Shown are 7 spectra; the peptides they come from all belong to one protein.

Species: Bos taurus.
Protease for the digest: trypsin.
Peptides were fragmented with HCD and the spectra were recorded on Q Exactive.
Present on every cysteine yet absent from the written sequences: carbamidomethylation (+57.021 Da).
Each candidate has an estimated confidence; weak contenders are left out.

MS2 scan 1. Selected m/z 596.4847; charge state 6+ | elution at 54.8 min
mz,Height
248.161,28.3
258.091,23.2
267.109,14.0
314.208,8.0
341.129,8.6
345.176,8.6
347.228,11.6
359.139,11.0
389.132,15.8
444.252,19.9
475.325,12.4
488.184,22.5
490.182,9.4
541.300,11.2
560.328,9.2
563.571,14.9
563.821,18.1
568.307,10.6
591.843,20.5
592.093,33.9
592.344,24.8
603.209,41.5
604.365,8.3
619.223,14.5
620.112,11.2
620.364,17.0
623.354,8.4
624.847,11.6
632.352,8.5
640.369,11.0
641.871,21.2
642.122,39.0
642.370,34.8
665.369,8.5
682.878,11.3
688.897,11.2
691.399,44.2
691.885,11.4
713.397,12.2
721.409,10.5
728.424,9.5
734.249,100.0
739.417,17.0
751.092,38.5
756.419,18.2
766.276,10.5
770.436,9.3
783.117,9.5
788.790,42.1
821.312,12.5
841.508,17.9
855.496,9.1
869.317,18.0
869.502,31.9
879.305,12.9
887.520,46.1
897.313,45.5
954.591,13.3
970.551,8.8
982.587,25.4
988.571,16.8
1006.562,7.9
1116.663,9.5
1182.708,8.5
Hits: {"MPCTEDYLSLILNRLCVLHEKTPVSEKVTK": "secure"}
Fragment ions: {"248.16": "y2", "258.09": "int. PC", "267.11": "int. HE", "314.21": "int. LSL", "341.13": "int. PCT-H2O", "345.18": "int. SEK", "347.23": "y3", "359.14": "int. PCT", "389.13": "b3", "475.33": "y4", "488.18": "int. PCTE", "490.18": "b4", "541.30": "int. PVSEK", "603.21": "int. PCTED", "604.37": "y5", "619.22": "b5", "623.35": "y11^2", "640.37": "int. PVSEKV", "682.88": "y12-H2O^2", "691.40": "y6", "691.89": "y12^2", "713.40": "y18^3", "734.25": "b6", "739.42": "y13-H2O^2", "751.09": "y19^3", "766.28": "int. PCTEDY", "788.79": "y20^3", "855.50": "y22^3", "869.32": "a7", "869.50": "y8-H2O", "879.31": "b7-H2O", "887.52": "y8", "897.31": "b7", "970.55": "y9-H2O", "988.57": "y9", "1116.66": "y10"}

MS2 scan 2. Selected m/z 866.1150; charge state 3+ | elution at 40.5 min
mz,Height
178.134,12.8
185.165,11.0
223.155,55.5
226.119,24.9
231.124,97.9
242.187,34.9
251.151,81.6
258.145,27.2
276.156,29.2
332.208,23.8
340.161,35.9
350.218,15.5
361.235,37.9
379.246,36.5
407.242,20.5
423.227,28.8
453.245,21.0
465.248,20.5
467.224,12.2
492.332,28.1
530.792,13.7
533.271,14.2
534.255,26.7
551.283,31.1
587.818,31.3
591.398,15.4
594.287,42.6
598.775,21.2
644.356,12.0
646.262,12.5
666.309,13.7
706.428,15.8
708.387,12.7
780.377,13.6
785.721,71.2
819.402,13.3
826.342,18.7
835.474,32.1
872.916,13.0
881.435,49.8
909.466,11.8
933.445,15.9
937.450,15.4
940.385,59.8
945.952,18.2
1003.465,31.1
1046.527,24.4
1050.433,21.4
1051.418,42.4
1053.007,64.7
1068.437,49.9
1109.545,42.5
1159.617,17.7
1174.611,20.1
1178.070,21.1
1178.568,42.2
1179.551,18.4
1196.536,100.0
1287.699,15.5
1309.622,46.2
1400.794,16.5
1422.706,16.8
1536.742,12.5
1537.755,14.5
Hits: {"LKHLVDEPQNLIKQNCDQFEK": "secure"}
Fragment ions: {"223.16": "int. HL-CO", "226.12": "int. PQ", "242.19": "b2", "251.15": "int. HL", "258.15": "y2-H2O", "276.16": "y2", "340.16": "int. PQN", "350.22": "int. HLV", "361.24": "b3-H2O", "379.25": "b3", "423.23": "y3", "453.25": "int. PQNL", "465.25": "int. HLVD", "492.33": "b4", "530.79": "b9^2", "533.27": "y4-H2O", "534.26": "y4-NH3", "551.28": "y4", "587.82": "b10^2", "591.40": "b5", "598.78": "y9^2", "644.36": "b11^2", "666.31": "y5", "706.43": "b6", "785.72": "y19^3", "826.34": "y6", "835.47": "b7", "872.92": "y14-NH3^2", "881.44": "y14^2", "937.45": "y15-NH3^2", "940.39": "y7", "945.95": "y15^2", "1003.47": "y16^2", "1050.43": "y8-H2O", "1051.42": "y8-NH3", "1053.01": "y17^2", "1068.44": "y8", "1109.55": "y18^2", "1174.61": "b10", "1178.07": "y19^2", "1178.57": "y19^2 iso1", "1196.54": "y9", "1287.70": "b11", "1309.62": "y10", "1400.79": "b12", "1422.71": "y11", "1536.74": "y12", "1537.76": "y12 iso1"}

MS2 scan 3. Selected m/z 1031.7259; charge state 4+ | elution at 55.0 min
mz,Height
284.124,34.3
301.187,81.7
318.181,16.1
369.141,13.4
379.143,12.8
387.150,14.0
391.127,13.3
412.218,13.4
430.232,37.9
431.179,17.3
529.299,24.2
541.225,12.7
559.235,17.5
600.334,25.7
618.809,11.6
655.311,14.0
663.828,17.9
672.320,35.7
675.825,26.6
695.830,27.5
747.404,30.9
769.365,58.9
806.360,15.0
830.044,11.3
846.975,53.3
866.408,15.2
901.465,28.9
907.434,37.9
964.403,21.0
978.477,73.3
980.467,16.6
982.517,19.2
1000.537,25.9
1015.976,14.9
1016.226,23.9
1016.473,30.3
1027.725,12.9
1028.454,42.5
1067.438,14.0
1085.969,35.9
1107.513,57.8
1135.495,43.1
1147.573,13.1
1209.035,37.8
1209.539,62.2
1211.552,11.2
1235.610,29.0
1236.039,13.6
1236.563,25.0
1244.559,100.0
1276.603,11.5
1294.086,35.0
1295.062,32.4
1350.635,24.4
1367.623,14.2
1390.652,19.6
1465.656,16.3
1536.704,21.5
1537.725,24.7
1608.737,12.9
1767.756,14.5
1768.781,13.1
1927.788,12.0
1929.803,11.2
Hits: {"ATEEQLKTVM[+15.9949]ENFVAFVDKCCAADDKEACFAVEGPK": "secure"}
Fragment ions: {"284.12": "b3-H2O", "301.19": "y3", "318.18": "int. FVA", "369.14": "int. EEQ-H2O", "379.14": "int. ACF", "387.15": "int. EEQ", "391.13": "int. M[+15.9949]EN", "412.22": "y4-H2O", "430.23": "y4", "431.18": "b4", "529.30": "y5", "541.23": "b5-H2O", "559.24": "b5", "600.33": "y6", "672.32": "b6", "675.83": "y12^2", "695.83": "b12^2", "747.40": "y7", "769.37": "b13^2", "806.36": "y21^3", "830.04": "y22^3", "901.47": "b8", "907.43": "y8", "964.40": "y17^2", "978.48": "y9", "982.52": "b9-H2O", "1000.54": "b9", "1028.45": "y18^2", "1085.97": "y19^2", "1107.51": "y10", "1135.50": "y20^2", "1147.57": "b10", "1209.04": "y21^2", "1209.54": "y21^2 iso1", "1235.61": "y11", "1236.04": "y22-NH3^2", "1244.56": "y22^2", "1276.60": "b11", "1294.09": "y23^2", "1350.64": "y12", "1367.62": "y24^2", "1390.65": "b12", "1465.66": "y13", "1536.70": "y14", "1537.73": "b13", "1767.76": "y16", "1927.79": "y17"}

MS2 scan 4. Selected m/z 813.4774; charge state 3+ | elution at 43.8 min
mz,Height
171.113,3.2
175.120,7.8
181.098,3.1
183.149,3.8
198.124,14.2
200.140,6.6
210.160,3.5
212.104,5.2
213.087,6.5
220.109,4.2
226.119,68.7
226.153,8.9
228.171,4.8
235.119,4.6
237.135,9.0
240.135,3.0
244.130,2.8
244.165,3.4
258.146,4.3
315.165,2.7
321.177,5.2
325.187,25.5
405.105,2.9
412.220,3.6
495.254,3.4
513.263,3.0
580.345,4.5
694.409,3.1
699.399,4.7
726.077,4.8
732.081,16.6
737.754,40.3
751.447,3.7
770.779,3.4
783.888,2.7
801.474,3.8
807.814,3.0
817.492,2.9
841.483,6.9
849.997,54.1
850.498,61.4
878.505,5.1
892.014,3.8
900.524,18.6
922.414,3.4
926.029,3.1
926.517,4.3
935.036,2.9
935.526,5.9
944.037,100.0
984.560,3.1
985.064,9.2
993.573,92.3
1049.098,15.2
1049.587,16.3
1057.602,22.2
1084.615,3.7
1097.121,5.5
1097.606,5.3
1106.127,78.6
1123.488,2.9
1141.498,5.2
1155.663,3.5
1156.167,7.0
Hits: {"KVPQVSTPTLVEVSRSLGKVGTR": "secure"}
Fragment ions: {"171.11": "int. LG", "175.12": "y1", "198.12": "int. PQ-CO", "210.16": "b2-H2O", "226.12": "int. PQ", "228.17": "b2", "240.14": "int. SLG-H2O", "258.15": "int. SLG", "315.17": "int. QVS", "325.19": "int. VPQ", "412.22": "int. PQVS", "580.35": "y11^2", "694.41": "y13^2", "737.75": "y21^3", "770.78": "y22^3", "801.47": "y15^2", "817.49": "y8", "841.48": "y16-NH3^2", "850.00": "y16^2", "850.50": "y16^2 iso1", "892.01": "y17-NH3^2", "900.52": "y17^2", "935.04": "y18-H2O^2", "935.53": "y18-NH3^2", "944.04": "y18^2", "984.56": "y19-H2O^2", "985.06": "y19-NH3^2", "993.57": "y19^2", "1049.10": "y20-NH3^2", "1057.60": "y20^2", "1097.12": "y21-H2O^2", "1106.13": "y21^2", "1155.66": "y22^2", "1156.17": "y22^2 iso1"}

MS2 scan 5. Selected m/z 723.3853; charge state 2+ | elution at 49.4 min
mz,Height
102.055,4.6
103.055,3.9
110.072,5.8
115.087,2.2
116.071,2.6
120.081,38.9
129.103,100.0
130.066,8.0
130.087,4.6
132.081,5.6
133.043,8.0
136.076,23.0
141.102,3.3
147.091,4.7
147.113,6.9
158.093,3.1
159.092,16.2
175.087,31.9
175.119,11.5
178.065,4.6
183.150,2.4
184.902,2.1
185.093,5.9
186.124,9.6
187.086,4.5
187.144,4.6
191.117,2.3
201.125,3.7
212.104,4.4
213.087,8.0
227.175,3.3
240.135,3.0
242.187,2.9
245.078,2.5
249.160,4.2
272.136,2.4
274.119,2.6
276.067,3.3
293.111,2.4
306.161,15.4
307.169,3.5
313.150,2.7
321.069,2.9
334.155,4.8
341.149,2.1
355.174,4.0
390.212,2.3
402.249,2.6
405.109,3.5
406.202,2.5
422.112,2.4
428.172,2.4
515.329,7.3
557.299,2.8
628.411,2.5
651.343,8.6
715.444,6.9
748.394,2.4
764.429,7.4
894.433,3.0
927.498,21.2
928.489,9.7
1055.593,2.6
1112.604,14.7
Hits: {"FWGKYLYEIAR": "secure"}
Fragment ions: {"102.06": "imm(E)", "120.08": "imm(F)", "136.08": "imm(Y)", "158.09": "y1-NH3", "159.09": "imm(W)", "175.12": "y1", "306.16": "a2", "334.16": "b2", "651.34": "y5", "764.43": "y6", "927.50": "y7", "1055.59": "y8", "1112.60": "y9"}
Probable co-eluting peptide: CCTKPESERM[+15.9949]PCTEDYLSLILNR [z=4] - b2 321.07, y3 402.25, y4 515.33, y5 628.41, y6 715.44

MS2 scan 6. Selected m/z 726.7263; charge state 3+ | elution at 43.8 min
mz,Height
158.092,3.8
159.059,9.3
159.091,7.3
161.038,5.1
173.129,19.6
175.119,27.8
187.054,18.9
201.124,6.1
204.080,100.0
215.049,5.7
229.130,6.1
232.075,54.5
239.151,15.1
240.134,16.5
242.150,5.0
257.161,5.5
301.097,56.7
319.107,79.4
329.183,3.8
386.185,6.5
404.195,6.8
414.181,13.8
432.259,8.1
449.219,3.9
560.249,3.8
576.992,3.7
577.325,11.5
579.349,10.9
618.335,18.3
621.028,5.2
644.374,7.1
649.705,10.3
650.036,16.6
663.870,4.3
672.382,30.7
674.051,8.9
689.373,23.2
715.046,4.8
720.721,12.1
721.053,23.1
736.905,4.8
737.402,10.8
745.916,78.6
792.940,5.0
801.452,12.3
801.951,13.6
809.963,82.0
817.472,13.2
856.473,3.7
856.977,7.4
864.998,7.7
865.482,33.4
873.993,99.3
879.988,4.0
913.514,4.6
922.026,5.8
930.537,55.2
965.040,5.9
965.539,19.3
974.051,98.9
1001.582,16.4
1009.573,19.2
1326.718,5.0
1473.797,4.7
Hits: {"CASIQKFGERALKAWSVAR": "secure"}
Fragment ions: {"158.09": "y1-NH3", "159.09": "imm(W)", "173.13": "int. SI-CO", "175.12": "y1", "201.12": "int. SI", "204.08": "a2", "229.13": "y2-NH3", "232.08": "b2", "242.15": "int. IQ", "257.16": "int. QK", "301.10": "b3-H2O", "319.11": "b3", "329.18": "int. SIQ", "414.18": "b4-H2O", "432.26": "y4", "560.25": "b5", "579.35": "y10^2", "618.34": "y5", "649.71": "y17^3", "650.04": "y17^3 iso1", "663.87": "y12-NH3^2", "672.38": "y12^2", "689.37": "y6", "720.72": "p-H2O^3", "721.05": "p-NH3^3", "736.91": "y13-H2O^2", "737.40": "y13-NH3^2", "745.92": "y13^2", "801.45": "y14-NH3^2", "801.95": "y14-NH3^2 iso1", "809.96": "y14^2", "817.47": "y7", "865.48": "y15-NH3^2", "873.99": "y15^2", "922.03": "y16-NH3^2", "965.04": "y17-H2O^2", "965.54": "y17-NH3^2", "974.05": "y17^2", "1001.58": "y9", "1009.57": "y18^2", "1326.72": "y12-NH3", "1473.80": "y13-NH3"}

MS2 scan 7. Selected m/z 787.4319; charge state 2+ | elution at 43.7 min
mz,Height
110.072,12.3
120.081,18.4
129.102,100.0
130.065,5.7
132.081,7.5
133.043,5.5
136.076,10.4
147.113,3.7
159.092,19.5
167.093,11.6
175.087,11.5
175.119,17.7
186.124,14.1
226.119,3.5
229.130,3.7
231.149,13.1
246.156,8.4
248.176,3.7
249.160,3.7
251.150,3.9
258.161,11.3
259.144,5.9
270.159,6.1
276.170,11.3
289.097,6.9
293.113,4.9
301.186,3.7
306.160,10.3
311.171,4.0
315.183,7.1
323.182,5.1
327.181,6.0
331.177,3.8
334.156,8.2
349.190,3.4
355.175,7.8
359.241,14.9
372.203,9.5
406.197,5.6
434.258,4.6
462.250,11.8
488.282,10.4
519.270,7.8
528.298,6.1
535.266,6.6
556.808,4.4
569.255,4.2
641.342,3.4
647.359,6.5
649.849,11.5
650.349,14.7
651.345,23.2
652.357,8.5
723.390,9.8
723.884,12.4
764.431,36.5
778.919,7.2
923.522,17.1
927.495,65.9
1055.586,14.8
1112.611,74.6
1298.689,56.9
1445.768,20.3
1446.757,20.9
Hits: {"KFWGKYLYEIAR": "secure"}
Fragment ions: {"120.08": "imm(F)", "136.08": "imm(Y)", "159.09": "imm(W)", "175.12": "y1", "186.12": "int. GK", "229.13": "y2-NH3", "246.16": "y2", "248.18": "a2", "258.16": "b2-H2O", "259.14": "b2-NH3", "276.17": "b2", "293.11": "int. YE", "306.16": "int. FW-CO", "334.16": "int. FW", "349.19": "int. GKY", "359.24": "y3", "372.20": "int. WGK", "406.20": "int. LYE", "434.26": "a3", "462.25": "b3", "488.28": "y4", "519.27": "b4", "528.30": "y8^2", "535.27": "int. WGKY", "556.81": "y9^2", "649.85": "y10^2", "650.35": "y10^2 iso1", "651.35": "y5", "764.43": "y6", "778.92": "p-NH3^2", "923.52": "b7", "927.50": "y7", "1055.59": "y8", "1112.61": "y9", "1298.69": "y10", "1445.77": "y11"}

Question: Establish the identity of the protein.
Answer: Albumin (ALB, P02769).

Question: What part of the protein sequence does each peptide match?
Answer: KFWGKYLYEIAR (156-167), FWGKYLYEIAR (157-167), CASIQKFGERALKAWSVAR (223-241), LKHLVDEPQNLIKQNCDQFEK (400-420), KVPQVSTPTLVEVSRSLGKVGTR (437-459), MPCTEDYLSLILNRLCVLHEKTPVSEKVTK (469-498), ATEEQLKTVMENFVAFVDKCCAADDKEACFAVEGPK (562-597).

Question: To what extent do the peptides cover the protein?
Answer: 141 of 607 amino acid residues (23%).